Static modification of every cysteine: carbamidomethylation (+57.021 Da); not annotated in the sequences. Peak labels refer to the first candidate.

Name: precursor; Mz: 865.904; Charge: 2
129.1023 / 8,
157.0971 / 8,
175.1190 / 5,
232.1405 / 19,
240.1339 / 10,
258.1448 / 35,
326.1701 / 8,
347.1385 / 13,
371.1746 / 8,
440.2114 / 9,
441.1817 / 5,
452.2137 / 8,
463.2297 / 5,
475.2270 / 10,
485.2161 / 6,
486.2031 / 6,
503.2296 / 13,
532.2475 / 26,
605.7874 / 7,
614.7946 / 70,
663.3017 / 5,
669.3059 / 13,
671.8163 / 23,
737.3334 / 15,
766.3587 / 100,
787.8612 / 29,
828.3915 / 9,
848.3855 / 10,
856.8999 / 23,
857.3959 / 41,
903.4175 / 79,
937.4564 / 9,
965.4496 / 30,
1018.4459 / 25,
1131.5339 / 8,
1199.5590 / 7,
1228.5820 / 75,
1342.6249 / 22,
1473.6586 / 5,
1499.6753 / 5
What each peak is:
ion	m/z
a2	129.1023
b2	157.0971
y1	175.1190
y2	232.1405
b3-H2O	240.1339
b3	258.1448
int. PID	326.1701
int. TMN	347.1385
b4-H2O	371.1746
int. NPID	440.2114
y9²⁺	452.2137
int. PIDH	463.2297
y5	475.2270
b5-H2O	485.2161
b5-NH3	486.2031
b5	503.2296
y6	532.2475
y12-H2O²⁺	605.7874
y12²⁺	614.7946
y13-NH3²⁺	663.3017
y7	669.3059
y13²⁺	671.8163
y14²⁺	737.3334
y8	766.3587
y15²⁺	787.8612
b8	828.3915
precursor-H2O²⁺	856.8999
precursor-NH3²⁺	857.3959
y9	903.4175
a9	937.4564
b9	965.4496
y10	1018.4459
y11	1131.5339
b11	1199.5590
y12	1228.5820
y13	1342.6249
y14	1473.6586
b15	1499.6753
Best match: GVTMNPIDHPHGGGEGR, 0.99
PTMs: none; Chemical formula: C71H111N25O24S; Matched intensity: 98%; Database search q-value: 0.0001; Neutral mass: 1729.793 Da; Order taken from the database: G1-V2, G13-E15

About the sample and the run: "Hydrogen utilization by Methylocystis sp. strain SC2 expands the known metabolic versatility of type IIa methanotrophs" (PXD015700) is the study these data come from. Organism: Methylocystis hydrogenophila. The sample: strain: SC2; material: cells. Digestion was done with trypsin. Instrument | Q Exactive.